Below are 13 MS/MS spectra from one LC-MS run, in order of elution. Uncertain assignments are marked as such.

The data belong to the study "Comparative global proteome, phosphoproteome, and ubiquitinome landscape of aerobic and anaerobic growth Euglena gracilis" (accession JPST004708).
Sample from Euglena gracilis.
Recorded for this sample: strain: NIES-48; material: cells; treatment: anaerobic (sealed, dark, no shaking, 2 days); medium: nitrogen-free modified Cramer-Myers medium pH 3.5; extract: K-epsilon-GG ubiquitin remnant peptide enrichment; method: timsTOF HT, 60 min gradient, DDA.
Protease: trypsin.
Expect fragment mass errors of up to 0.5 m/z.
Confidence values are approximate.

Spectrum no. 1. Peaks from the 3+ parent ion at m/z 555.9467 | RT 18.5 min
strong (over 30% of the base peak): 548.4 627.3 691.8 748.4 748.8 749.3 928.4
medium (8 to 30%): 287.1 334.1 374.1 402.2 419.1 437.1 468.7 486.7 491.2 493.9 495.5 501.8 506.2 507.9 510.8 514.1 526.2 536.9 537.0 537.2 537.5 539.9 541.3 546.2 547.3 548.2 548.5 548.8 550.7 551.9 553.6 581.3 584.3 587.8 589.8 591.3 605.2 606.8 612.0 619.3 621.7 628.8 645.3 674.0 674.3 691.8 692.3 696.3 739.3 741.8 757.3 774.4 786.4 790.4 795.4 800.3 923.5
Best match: GLLESHTGPFTGQGHK (99%)
Calculated monoisotopic mass: 1664.8271 Da | Cleavages seen: 6 of 15 | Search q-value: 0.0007 | Source protein: Photosystem I P700 chlorophyll a apoprotein A1 (psaA, P19430)
Peak labels: 526.2 y5, 627.3 y6, 691.8 y13^2+ or b14^2+, 748.8 y14^2+, 774.4 y7, 795.4 b8, 928.4 y9

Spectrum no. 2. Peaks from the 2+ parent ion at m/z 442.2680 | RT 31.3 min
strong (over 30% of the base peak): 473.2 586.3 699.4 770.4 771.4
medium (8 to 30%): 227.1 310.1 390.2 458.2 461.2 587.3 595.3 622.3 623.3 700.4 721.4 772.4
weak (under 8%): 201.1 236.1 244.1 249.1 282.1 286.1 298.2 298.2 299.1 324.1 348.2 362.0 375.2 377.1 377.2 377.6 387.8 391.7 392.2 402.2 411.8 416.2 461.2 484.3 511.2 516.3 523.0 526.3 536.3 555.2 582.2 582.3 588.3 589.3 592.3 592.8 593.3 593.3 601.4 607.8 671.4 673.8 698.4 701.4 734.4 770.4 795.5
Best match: IALIYYK (99%)
Calculated monoisotopic mass: 882.5215 Da | Cleavages seen: 5 of 6 | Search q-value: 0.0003 | Source protein: Large ribosomal subunit protein uL2c (rpl2, P19165)
Peak labels: 298.2 b3, 310.1 y2, 473.2 y3, 586.3 y4, 587.3 y4 isotope, 699.4 y5, 700.4 y5 isotope, 770.4 y6

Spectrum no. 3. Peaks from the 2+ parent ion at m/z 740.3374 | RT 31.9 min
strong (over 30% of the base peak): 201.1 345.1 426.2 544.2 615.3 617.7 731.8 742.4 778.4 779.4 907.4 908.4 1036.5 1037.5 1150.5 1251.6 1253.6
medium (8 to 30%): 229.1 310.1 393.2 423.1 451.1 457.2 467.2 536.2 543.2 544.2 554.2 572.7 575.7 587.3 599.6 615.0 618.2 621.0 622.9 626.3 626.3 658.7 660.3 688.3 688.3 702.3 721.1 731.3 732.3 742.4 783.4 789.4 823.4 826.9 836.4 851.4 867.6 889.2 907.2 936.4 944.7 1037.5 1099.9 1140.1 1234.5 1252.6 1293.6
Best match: DITNEEYASFYK (99%)
Calculated monoisotopic mass: 1478.6565 Da | Cleavages seen: 9 of 11 | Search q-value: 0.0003 | Source protein: Heat shock protein 90 (Q6WGI6)
Peak labels: 201.1 a2, 229.1 b2, 310.1 y2, 426.2 b4-18, 457.2 y3, 544.2 y4, 575.7 y9^2+, 615.3 y5, 626.3 y10^2+, 702.3 b6, 731.3 parent-18^2+, 778.4 y6, 779.4 y6 isotope, 907.4 y7, 908.4 y7 isotope, 936.4 b8, 1036.5 y8, 1037.5 y8 isotope, 1150.5 y9, 1234.5 y10-17, 1251.6 y10, 1252.6 y10 isotope

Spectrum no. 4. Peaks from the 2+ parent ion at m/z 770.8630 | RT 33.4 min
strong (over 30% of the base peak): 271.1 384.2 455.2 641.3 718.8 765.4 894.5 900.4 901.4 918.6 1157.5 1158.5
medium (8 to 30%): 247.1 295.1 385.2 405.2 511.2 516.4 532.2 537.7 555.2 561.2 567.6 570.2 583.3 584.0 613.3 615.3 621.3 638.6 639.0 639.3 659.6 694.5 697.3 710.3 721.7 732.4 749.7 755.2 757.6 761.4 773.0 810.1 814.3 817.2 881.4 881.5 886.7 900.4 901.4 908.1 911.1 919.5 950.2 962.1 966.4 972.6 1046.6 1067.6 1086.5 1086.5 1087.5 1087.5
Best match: GNVIAWSSSGAC[Carbamidomethyl]GFK (90%)
Calculated monoisotopic mass: 1539.7140 Da | Cleavages seen: 6 of 14 | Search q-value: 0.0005 | Source protein: Small ribosomal subunit protein uS11c (rps11, P27419)
Peak labels: 271.1 b3, 384.2 b4, 455.2 b5, 511.2 y4, 613.3 a6, 621.3 y6-18, 639.3 y6, 641.3 b6, 710.3 b7-18, 900.4 y9, 901.4 y9 isotope, 1086.5 y10, 1157.5 y11

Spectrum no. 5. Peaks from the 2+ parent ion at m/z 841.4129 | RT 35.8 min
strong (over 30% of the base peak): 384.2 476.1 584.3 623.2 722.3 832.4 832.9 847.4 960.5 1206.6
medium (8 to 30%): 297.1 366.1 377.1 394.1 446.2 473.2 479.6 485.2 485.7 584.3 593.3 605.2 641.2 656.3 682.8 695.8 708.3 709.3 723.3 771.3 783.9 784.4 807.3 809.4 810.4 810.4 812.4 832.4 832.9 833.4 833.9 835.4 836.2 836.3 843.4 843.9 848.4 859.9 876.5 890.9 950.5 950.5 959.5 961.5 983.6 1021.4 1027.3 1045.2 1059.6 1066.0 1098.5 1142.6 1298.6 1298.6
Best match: DNM[Oxidation]VM[Oxidation]VLGEITTQAK (99%)
Calculated monoisotopic mass: 1680.8063 Da | Cleavages seen: 7 of 14 | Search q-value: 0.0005 | Source protein: methionine adenosyltransferase (MATX, D7PVZ2)
Peak labels: 377.1 b3, 476.1 b4, 605.2 b5-18, 623.2 b5, 722.3 b6, 723.3 b6 isotope, 783.9 y14^2+, 807.3 a7, 832.4 parent-18^2+, 835.4 b7, 847.4 y8, 848.4 y8 isotope, 960.5 y9, 961.5 y9 isotope, 1021.4 b9, 1059.6 y10, 1206.6 y11

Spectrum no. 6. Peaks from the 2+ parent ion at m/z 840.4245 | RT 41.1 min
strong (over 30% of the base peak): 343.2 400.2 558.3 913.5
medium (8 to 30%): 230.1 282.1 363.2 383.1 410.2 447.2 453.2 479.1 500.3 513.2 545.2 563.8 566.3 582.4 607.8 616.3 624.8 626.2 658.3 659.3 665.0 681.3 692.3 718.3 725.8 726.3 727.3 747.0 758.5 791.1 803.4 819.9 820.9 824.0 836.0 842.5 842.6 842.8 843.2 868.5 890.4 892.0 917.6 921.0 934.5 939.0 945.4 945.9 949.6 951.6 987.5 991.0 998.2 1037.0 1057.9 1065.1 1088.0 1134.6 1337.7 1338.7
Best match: TQIVGDDFFVTNPAR (90%)
Calculated monoisotopic mass: 1678.8315 Da | Cleavages seen: 3 of 14 | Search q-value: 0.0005 | Source protein: phosphopyruvate hydratase (eno29, Q9LEK6)
Peak labels: 230.1 b2, 343.2 y3 or b3, 558.3 y5, 725.8 y13^2+, 934.5 y8-17, 951.6 y8, 1337.7 y12 or b12

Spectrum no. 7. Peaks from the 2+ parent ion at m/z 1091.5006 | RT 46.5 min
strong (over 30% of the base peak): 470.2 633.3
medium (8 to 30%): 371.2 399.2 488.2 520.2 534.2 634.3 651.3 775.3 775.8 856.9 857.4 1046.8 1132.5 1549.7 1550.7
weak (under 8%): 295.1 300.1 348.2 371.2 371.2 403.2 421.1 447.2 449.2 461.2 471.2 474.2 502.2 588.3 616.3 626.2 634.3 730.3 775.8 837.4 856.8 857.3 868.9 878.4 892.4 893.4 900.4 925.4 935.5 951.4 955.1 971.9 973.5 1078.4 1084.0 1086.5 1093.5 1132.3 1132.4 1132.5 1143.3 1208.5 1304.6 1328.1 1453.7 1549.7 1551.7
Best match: VADIAYPGADPFEWSSEEAK (90%)
Calculated monoisotopic mass: 2180.9902 Da | Cleavages seen: 5 of 19 | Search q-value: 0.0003 | Source protein: Chloroplast light-harvesting complex I protein (Lhca9, A8HPE0)
Peak labels: 371.2 a4, 399.2 b4, 470.2 b5, 471.2 b5 isotope, 616.3 b6-17, 633.3 b6, 634.3 b6 isotope, 730.3 b7, 775.8 y14^2+, 856.9 y15^2+, 892.4 y16^2+, 973.5 b10, 1549.7 y14, 1550.7 y14 isotope

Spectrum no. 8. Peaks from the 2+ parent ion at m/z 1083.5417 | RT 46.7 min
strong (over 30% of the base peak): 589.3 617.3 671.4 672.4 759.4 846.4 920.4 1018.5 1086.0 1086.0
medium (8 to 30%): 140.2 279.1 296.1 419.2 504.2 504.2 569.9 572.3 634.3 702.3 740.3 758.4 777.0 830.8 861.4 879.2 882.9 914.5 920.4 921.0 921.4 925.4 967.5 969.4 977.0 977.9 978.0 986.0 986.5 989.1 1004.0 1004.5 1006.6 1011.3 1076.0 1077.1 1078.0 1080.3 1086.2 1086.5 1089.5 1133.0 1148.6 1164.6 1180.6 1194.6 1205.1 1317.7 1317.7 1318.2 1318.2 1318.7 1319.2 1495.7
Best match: VIDPFVSGVYAGDPDQLAM[Oxidation]R (90%)
Calculated monoisotopic mass: 2165.0463 Da | Cleavages seen: 9 of 19 | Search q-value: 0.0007 | Source protein: Protoporphyrinogen oxidase (F5BT24)
Peak labels: 572.3 b5, 617.3 y5-17, 634.3 y5, 671.4 b6, 672.4 b6 isotope, 740.3 b7-18, 758.4 b7, 846.4 y7, 914.5 b9, 920.4 y17^2+, 1018.5 y9, 1089.5 y10, 1148.6 b11, 1495.7 y14

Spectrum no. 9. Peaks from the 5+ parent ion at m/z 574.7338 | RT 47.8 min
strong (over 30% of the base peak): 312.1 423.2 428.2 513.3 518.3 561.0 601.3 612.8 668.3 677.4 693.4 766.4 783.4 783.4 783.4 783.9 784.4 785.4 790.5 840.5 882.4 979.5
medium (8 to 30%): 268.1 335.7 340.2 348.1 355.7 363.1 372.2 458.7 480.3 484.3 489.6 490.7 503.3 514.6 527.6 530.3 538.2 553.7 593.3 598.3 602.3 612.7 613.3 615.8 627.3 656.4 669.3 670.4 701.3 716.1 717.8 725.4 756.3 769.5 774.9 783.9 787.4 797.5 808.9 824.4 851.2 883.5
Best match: IVPEIMAKAKAKGVEIVLPVDFVTSSK (90%)
Calculated monoisotopic mass: 2868.6398 Da | Cleavages seen: 5 of 26 | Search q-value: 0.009 | Source protein: Phosphoglycerate kinase (PGKP, Q66PT3)
Peak labels: 503.3 y5-18, 668.3 y6, 783.4 y7, 783.9 b15^2+ or b22^3+, 840.5 b16^2+, 882.4 y8, 883.5 y8 isotope, 979.5 y9

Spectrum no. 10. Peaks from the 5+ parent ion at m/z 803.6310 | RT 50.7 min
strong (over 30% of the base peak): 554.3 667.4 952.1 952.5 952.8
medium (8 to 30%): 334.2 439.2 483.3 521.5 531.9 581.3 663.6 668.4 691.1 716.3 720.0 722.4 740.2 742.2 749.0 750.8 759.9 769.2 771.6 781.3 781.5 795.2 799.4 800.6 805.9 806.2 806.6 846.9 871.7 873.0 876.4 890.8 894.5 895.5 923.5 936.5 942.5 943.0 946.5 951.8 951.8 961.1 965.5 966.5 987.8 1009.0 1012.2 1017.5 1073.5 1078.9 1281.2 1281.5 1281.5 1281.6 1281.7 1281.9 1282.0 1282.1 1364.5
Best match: AAEIKNGRLAMIGM[Oxidation]FGLEVQNHVTAQGPVANLIEHLR (55%) / AAEIKNGRLAM[Oxidation]IGMFGLEVQNHVTAQGPVANLIEHLR (35%)
The peaks do not settle the modification site.
Peak labels, assuming the first: 554.3 y4, 663.6 b13^2+, 667.4 y5, 668.4 y5 isotope, 716.3 b20^3+, 876.4 y7-18, 894.5 y7, 895.5 b17^2+, 936.5 b9-17, 952.1 b27^3+, 965.5 y8, 1073.5 b20^2+

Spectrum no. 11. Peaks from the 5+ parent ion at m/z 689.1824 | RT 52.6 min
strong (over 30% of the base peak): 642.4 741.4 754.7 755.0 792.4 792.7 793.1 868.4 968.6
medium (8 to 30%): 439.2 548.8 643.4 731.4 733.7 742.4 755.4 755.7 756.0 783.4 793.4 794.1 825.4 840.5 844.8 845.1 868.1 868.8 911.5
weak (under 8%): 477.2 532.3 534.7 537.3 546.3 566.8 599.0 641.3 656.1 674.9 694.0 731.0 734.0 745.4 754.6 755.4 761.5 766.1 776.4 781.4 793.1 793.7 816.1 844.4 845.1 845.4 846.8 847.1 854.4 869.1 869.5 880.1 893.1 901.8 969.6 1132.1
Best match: VFERMRVSEVYHGRLAM[Oxidation]LAIVGAVVPDILGK (60%) / VFERM[Oxidation]RVSEVYHGRLAMLAIVGAVVPDILGK (30%)
The peaks do not settle the modification site.
Source protein: Chloroplast light-harvesting complex I protein (Lhca5, A8HPC6)
Peak labels, assuming the first: 532.3 b4, 642.4 y6, 643.4 y6 isotope, 731.4 b18^3+ or y21-18^3+, 741.4 y7, 742.4 y7 isotope, 755.0 b19^3+, 783.4 y16-17^2+ or y16-18^2+, 792.7 b20^3+, 825.4 b21^3+, 840.5 y8, 844.8 b22^3+, 868.4 b23^3+, 911.5 y9, 968.6 y10, 969.6 y10 isotope

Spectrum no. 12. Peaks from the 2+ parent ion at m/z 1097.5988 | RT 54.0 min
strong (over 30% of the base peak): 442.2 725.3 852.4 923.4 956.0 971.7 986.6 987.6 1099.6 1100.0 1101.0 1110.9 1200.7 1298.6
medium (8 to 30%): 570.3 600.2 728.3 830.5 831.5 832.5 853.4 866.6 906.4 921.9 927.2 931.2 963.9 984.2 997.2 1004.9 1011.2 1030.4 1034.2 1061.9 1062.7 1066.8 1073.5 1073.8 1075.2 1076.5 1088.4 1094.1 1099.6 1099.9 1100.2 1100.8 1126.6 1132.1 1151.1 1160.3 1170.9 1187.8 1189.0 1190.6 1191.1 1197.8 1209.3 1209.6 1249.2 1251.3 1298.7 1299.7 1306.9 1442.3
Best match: ITAAFGYQAATLGVFLAGPPTK (90%)
Calculated monoisotopic mass: 2193.1834 Da | Cleavages seen: 8 of 21 | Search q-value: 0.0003 | Source protein: Trans-2-enoyl-CoA reductase (TER, Q5EU90)
Peak labels: 442.2 y4, 570.3 y6, 830.5 y8, 852.4 b8, 853.4 b8 isotope, 906.4 b9-17, 923.4 b9, 986.6 y10, 987.6 y10 isotope, 1099.6 y11, 1190.6 b12-18, 1200.7 y12

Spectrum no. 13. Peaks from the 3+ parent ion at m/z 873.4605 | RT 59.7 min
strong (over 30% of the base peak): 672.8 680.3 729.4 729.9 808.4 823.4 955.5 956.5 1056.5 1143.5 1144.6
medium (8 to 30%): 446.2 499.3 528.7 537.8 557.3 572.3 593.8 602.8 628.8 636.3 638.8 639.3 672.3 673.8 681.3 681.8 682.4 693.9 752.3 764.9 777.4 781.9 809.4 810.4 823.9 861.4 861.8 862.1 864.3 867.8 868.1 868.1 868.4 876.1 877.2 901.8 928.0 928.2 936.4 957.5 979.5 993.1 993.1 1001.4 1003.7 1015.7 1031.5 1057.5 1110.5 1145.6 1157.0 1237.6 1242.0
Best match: KYSVWIGGSILASLSTFQSM[Oxidation]WIK (99%)
Calculated monoisotopic mass: 2617.3614 Da | Cleavages seen: 11 of 22 | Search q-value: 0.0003 | Source protein: Actin (O65204)
Peak labels: 446.2 y3, 528.7 y8^2+, 572.3 y9^2+, 602.8 b11^2+, 638.8 b12^2+, 672.3 y11^2+, 680.3 y5, 681.3 y5 isotope, 681.8 b13^2+, 729.4 b14-18^2+, 764.9 y13^2+, 777.4 b6, 781.9 b15^2+, 808.4 y6, 809.4 y6 isotope, 823.4 b16-18^2+, 867.8 parent-18^3+, 955.5 y7, 956.5 y7 isotope, 1056.5 y8, 1057.5 y8 isotope, 1143.5 y9, 1144.6 y9 isotope